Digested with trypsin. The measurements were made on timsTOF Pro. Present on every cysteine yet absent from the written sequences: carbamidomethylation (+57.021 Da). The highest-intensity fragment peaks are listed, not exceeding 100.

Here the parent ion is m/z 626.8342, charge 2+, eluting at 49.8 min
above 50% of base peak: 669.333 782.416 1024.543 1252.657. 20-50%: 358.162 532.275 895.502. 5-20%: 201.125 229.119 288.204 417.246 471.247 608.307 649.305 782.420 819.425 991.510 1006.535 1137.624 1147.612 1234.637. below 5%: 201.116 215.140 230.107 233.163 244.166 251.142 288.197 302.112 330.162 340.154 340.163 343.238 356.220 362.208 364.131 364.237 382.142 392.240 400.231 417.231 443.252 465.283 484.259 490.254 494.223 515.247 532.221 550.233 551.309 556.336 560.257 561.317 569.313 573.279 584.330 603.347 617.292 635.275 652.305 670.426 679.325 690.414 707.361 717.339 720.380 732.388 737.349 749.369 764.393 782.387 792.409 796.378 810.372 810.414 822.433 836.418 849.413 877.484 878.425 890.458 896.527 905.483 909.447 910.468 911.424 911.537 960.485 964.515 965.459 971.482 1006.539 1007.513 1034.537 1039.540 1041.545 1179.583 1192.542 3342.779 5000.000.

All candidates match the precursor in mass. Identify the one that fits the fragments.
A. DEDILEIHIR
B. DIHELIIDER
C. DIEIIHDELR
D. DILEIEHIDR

Answer: C (DIEIIHDELR). Matched b and y ions stand at 4 for A, 6 for B, 15 for C and 8 for D.

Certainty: 0.99
Annotated peaks: 201.125: a2, 229.119: b2, 288.204: y2, 340.154: b3-H2O, 356.220: int. IEI, 358.162: b3, 364.237: int. IIH, 417.246: y3, 443.252: a4, 471.247: b4, 515.247: y4-NH3, 532.275: y4, 556.336: a5, 569.313: y9^2, 584.330: b5, 652.305: y5-NH3, 669.333: y5, 782.416: y6, 836.418: b7, 877.484: y7-H2O, 895.502: y7, 965.459: b8, 1006.535: y8-H2O, 1007.513: y8-NH3, 1024.543: y8, 1137.624: y9, 1252.657: precursor